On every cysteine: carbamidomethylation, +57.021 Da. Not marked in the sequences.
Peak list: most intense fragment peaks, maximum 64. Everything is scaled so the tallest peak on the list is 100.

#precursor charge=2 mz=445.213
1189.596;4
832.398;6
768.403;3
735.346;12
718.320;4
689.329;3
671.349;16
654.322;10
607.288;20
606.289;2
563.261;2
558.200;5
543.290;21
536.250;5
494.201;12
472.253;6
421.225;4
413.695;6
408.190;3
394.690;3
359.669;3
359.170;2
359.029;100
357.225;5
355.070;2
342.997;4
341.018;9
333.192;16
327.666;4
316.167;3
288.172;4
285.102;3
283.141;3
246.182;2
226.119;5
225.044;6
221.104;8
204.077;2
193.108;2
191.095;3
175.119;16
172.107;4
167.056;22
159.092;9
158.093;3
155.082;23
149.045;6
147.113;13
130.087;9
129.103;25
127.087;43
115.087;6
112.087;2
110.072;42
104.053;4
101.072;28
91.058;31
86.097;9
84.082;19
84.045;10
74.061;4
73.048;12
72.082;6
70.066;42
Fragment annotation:
  70.066 imm. P
  72.082 imm. V
  84.045 imm. Q-NH3
  101.072 imm. Q
  104.053 imm. M
  112.087 imm. R-NH3
  127.087 a2
  155.082 b2
  158.093 y1-NH3
  175.119 y1
  283.141 b3
  357.225 y3-CH4SO
  359.170 y6-H2O++
  408.190 y7-NH3++
  421.225 y3
  472.253 y4-CH4SO
  536.250 y4
  543.290 y5-CH4SO
  607.288 y5
  671.349 y6-CH4SO
  718.320 y6-NH3
  735.346 y6
  768.403 y7-CH4SO
  832.398 y7
What it could be:
* GPQADM(+15.99)VR, 99%
Modified residues: oxidation on M6
Molecular formula: C35H60N12O13S
Calculated monoisotopic mass: 888.4124 Da
Cleavages seen: 6 of 7
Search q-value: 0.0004
Neutral mass: 888.411 Da
Residues whose order the peaks leave open: M6-V7

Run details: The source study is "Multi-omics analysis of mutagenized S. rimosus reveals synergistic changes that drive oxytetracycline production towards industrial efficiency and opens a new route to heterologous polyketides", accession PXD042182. Organism: Streptomyces rimosus subsp. rimosus. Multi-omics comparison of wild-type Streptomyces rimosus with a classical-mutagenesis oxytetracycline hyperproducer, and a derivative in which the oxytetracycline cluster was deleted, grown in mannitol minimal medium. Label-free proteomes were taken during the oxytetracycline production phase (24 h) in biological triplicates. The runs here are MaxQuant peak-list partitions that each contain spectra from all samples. Recorded for this sample: material: cells. The enzyme used for digestion was trypsin. The measurements were made on Q Exactive HF. Peaks come from MaxQuant's processed lists, in which most multiply charged fragments are given as 1+.